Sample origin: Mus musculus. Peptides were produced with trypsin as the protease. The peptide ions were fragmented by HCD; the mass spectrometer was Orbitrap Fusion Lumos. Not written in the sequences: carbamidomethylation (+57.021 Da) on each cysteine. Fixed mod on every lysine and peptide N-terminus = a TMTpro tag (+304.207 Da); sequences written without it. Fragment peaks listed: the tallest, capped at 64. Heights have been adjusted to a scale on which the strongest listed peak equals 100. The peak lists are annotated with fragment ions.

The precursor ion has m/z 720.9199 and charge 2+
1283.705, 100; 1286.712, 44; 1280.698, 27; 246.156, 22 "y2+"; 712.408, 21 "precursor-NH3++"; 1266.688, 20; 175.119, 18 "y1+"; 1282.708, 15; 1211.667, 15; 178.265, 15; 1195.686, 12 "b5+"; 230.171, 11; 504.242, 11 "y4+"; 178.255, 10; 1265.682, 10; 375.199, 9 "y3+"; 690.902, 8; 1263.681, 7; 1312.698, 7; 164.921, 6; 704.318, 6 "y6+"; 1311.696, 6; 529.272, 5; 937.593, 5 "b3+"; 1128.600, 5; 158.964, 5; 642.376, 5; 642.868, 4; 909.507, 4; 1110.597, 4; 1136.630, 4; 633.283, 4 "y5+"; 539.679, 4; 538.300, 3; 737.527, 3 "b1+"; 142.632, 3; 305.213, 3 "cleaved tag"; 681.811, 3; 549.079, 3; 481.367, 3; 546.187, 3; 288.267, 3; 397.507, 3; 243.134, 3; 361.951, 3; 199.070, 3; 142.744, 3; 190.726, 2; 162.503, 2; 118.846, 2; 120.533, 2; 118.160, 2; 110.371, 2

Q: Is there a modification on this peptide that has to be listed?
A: Negative.

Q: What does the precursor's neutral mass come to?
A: Multiplying (m/z − 1.00728) by 2 gives a neutral mass of 1439.825 Da.

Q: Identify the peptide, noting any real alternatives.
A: KAEEEAR, secure

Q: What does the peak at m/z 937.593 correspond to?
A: The peak at m/z 937.593 belongs to b3+, i.e. the first 3 residues (KAE), charge 1+.

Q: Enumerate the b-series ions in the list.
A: b1, b3 and b5.